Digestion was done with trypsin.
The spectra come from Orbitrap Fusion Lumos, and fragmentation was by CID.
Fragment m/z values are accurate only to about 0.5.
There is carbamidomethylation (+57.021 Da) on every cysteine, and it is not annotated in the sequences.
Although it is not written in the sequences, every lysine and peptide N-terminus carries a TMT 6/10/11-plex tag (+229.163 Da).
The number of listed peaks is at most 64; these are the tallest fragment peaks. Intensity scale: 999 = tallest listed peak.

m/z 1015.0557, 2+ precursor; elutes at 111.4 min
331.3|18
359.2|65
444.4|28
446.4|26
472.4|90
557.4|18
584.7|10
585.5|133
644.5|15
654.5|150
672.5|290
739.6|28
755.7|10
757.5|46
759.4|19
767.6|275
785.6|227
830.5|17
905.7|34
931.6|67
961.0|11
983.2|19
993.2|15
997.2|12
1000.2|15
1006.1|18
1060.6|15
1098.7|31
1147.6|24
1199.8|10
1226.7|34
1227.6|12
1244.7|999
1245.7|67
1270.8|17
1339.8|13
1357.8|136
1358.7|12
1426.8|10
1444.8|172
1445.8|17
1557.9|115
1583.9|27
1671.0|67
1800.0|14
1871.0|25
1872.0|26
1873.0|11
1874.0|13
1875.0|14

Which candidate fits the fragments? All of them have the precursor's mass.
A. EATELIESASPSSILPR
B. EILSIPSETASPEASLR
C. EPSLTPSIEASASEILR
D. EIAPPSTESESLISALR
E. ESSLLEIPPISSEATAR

B, namely EILSIPSETASPEASLR.

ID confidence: very strong, 99%
What each peak is: a1 331.3, b1 359.2, a2 444.4, y4 446.4, b2 472.4, b3 585.5, b4-H2O 654.5, b4 or y6 672.5, a5 757.5, y7 759.4, b5-H2O 767.6, b5 785.6, y9 931.6, b8 1098.7, y11 1147.6, b9 1199.8, y12-H2O 1226.7, y12 1244.7, y12 M+1 1245.7, b10 1270.8, y13 1357.8, y13 M+1 1358.7, y14 1444.8, y14 M+1 1445.8, y15 1557.9, b13 1583.9, y16 1671.0